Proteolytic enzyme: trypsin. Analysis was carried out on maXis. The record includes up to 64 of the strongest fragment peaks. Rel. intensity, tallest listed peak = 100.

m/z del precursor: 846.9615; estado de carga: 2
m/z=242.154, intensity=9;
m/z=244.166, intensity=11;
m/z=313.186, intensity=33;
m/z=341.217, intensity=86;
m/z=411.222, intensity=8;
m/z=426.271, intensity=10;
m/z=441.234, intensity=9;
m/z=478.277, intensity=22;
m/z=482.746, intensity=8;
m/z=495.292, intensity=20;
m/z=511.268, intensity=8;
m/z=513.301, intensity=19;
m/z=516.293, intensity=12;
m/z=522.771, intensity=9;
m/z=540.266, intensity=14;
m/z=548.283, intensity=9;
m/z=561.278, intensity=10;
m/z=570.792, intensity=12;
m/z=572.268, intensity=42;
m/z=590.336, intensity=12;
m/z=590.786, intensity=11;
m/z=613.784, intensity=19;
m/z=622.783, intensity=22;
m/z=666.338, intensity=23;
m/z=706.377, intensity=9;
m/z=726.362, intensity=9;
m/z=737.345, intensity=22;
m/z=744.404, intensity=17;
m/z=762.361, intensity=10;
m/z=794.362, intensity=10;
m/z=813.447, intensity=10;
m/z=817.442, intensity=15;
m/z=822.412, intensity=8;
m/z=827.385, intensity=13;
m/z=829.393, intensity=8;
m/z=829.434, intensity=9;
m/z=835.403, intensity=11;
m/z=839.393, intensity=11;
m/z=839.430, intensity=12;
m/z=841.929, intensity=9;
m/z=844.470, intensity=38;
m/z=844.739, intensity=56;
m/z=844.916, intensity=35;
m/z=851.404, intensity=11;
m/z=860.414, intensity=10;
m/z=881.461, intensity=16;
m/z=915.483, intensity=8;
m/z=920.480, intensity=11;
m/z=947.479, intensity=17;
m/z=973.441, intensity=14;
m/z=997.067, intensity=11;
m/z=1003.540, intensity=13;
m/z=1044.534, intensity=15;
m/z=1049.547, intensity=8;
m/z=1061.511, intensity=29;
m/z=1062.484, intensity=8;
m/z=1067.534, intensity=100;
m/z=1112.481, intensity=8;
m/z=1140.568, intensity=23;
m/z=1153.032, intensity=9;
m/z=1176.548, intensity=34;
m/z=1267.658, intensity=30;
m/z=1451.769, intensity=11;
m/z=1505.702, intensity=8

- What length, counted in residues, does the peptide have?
  Residue count: 15.

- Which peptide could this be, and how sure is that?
  #1 IQAISLPMIM[Oxidation]TPPHK [98%]

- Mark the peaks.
  1067.534,y9
313.186,b3
1267.658,y11
478.277,y4
495.292,b5-H2O
513.301,b5
1003.540,y9-CH4SO
839.430,y7
1451.769,y13
426.271,b4
726.362,y6
242.154,b2
822.412,y7-NH3
411.222,y7-H2O^2

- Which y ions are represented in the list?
  y4, y6, y7, y9, y11 and y13.

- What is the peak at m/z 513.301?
  m/z 513.301 is assigned as b5, that is, the first 5 residues (IQAIS), charge 1+.

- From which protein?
  DEAD-box ATP-dependent RNA helicase 38 (RH38, Q93ZG7), residues 118 to 132; it is shared, with other genes numbering 3.